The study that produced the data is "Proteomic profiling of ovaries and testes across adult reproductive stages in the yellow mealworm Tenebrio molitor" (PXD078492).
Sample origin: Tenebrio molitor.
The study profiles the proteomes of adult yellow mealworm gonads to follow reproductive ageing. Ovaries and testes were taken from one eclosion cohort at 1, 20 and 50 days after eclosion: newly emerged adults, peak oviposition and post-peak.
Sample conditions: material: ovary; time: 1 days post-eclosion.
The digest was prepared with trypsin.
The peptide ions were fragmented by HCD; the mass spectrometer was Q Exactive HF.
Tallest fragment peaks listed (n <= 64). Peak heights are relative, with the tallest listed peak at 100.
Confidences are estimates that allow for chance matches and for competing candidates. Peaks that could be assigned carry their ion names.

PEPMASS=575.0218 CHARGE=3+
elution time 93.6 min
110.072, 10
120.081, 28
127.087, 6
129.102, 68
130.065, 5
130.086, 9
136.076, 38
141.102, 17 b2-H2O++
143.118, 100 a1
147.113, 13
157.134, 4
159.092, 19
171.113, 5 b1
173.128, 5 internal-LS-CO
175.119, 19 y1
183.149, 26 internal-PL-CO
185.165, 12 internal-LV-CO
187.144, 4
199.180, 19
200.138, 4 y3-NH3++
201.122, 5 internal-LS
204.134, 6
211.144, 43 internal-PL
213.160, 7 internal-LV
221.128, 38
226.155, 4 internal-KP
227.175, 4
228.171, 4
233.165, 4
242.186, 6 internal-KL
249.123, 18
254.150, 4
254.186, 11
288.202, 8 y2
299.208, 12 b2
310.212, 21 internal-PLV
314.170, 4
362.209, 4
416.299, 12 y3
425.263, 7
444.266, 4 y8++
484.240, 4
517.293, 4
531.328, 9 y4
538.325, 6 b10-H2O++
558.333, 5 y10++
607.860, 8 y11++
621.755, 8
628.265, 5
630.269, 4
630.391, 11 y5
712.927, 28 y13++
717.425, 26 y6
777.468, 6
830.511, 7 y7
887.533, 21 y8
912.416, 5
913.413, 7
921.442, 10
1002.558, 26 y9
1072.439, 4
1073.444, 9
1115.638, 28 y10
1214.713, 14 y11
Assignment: (cam)-IKPLVLDGLSVDKLR
ID confidence: fairly high
PTMs: carbamidomethylation on the N-terminus
Molecular formula: C78H139N21O22
Monoisotopic mass: 1722.0404 Da
Error: +1.9 ppm
Taxon: Tenebrio molitor
Order not fixed by the main ion series: P3-L4